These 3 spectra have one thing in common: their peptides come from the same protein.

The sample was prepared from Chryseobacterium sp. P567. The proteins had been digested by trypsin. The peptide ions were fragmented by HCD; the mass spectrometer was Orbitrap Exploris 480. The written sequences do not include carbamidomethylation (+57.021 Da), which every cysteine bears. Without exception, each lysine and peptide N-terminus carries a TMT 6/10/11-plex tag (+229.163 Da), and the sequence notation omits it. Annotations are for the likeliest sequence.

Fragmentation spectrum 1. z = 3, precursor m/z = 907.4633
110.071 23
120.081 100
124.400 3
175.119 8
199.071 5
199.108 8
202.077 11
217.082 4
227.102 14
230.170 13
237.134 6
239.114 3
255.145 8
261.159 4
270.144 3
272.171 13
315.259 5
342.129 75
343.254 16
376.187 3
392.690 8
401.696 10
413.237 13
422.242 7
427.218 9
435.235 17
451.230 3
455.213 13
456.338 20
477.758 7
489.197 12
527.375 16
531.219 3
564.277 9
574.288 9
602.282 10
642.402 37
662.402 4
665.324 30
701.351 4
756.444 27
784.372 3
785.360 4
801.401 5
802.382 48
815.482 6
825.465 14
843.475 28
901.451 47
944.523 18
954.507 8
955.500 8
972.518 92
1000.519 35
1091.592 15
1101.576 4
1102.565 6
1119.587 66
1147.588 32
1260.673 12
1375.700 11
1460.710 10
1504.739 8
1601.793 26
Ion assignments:
mz,ion
110.071,imm H
120.081,imm F
175.119,y1
199.071,int SE-H2O
199.108,int PE-CO
217.082,int SE
227.102,int PE
230.170,whole tag
237.134,int VH
239.114,int HT
255.145,y2-NH3
261.159,int LF
272.171,y2
315.259,a1
342.129,int PED
343.254,b1
376.187,int DLF
392.690,y6-H2O++
401.696,y6++
435.235,y3
451.230,y7++
455.213,int PEDL
456.338,b2
489.197,int FPED
527.375,b3
531.219,int HTEY
564.277,y4
602.282,int PEDLF
642.402,b4
665.324,y5
701.351,int PEDLFV
756.444,b5
784.372,y6-H2O
785.360,y6-NH3
801.401,y13++
802.382,y6
815.482,a6
825.465,b6-H2O
843.475,b6
901.451,y7
944.523,a7
954.507,b7-H2O
955.500,b7-NH3
972.518,b7
1000.519,y8
1091.592,a8
1101.576,b8-H2O
1102.565,b8-NH3
1119.587,b8
1147.588,y9
1260.673,y10
1375.700,y11
1460.710,b11
1504.739,y12
1601.793,y13
Sequences that fit:
1) LLADNSEFPEDLFVVHTEYPR - 99%

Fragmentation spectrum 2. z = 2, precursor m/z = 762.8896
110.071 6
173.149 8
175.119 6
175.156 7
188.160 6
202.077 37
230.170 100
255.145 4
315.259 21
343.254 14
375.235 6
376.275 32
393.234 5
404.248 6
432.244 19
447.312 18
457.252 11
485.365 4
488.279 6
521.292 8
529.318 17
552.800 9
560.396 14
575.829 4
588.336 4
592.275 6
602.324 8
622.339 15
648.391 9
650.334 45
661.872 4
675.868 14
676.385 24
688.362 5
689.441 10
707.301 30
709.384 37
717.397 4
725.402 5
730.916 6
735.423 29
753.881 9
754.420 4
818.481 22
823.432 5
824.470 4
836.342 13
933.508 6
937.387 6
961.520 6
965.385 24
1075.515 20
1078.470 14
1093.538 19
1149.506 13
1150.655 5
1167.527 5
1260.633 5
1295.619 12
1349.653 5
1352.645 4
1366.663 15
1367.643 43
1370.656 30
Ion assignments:
mz,ion
230.170,whole tag
376.275,y1
404.248,a1
432.244,b1
447.312,y2
560.396,y3
592.275,b2
689.441,y4
707.301,b3
753.881,precursor-H2O++
818.481,y5
836.342,b4
933.508,y6
937.387,a5
965.385,b5
1078.470,b6
1093.538,y7
1149.506,b7
Sequences that fit:
1) W[Oxidation]CDEELAK - 90%

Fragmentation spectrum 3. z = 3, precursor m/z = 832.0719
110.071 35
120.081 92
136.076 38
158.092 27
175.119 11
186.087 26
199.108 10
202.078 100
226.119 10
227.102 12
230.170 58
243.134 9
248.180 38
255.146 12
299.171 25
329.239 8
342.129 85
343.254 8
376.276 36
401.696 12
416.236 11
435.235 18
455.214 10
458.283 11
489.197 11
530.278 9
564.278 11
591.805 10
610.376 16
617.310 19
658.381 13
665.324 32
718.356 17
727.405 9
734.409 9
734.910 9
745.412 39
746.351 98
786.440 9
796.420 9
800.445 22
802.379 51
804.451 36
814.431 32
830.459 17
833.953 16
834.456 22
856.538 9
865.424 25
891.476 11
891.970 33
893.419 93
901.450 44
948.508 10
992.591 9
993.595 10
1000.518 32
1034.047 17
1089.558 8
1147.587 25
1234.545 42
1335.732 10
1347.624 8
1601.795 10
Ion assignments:
mz,ion
110.071,imm H
120.081,imm F
136.076,imm Y
158.092,y1-NH3
175.119,y1
199.108,int PE-CO
227.102,int PE
230.170,whole tag
255.146,y2-NH3
342.129,int PED
401.696,y6++
416.236,b2
435.235,y3
455.214,int PEDL
489.197,int FPED
530.278,b3
564.278,y4
617.310,b4
665.324,y5
718.356,a5
746.351,b5
802.379,y6
865.424,a6
893.419,b6
901.450,y7
1000.518,y8
1147.587,y9
1234.545,b9
1347.624,b10
1601.795,y13
Sequences that fit:
1) ADNSEFPEDLFVVHTEYPR - 99%

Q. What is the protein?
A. Uncharacterized protein (AOB46_01325, A0A0N0IXZ2, Chryseobacterium indologenes).

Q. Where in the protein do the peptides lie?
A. LLADNSEFPEDLFVVHTEYPR (7-27), ADNSEFPEDLFVVHTEYPR (9-27), WCDEELAK (65-72).

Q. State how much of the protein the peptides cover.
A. Sequence coverage: 29/79 residues, 37%.